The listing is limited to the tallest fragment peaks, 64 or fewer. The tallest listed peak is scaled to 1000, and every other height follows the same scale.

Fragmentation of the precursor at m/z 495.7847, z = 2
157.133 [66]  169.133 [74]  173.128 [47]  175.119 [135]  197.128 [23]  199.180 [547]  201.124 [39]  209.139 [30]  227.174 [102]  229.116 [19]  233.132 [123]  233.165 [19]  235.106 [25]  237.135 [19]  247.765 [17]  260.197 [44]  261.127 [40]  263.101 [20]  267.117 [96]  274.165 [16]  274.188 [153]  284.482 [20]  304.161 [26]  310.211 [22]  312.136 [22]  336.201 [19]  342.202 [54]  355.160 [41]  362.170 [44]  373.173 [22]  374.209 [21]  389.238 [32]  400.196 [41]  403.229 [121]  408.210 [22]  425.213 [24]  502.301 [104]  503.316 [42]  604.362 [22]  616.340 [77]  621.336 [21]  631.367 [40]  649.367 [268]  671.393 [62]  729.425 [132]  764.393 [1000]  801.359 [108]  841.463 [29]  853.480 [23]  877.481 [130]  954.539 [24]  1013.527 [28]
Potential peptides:
1. LIDFVVER	0.99
PTMs: none
Calculated monoisotopic mass: 989.5546 Da
Error: +0.3 ppm
Bonds covered: 7 of 7
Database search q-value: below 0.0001
Precursor neutral mass: 989.555 Da
Order not shown by the fragments: none
Peak labels: 175.119 y1, 304.161 y2, 403.229 y3, 502.301 y4, 649.367 y5, 764.393 y6, 877.481 y7, 227.174 b2, 342.202 b3, 199.180 a2, 201.124 int ID-CO, 229.116 int ID, 235.106 int DF-CO, 263.101 int DF, 362.170 int DFV

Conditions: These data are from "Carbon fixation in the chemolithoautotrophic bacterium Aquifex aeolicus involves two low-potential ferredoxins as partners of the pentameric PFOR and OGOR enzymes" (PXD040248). Species of origin: Aquifex aeolicus. Proteolysis was carried out with trypsin. Instrument = Q Exactive; fragmentation = HCD.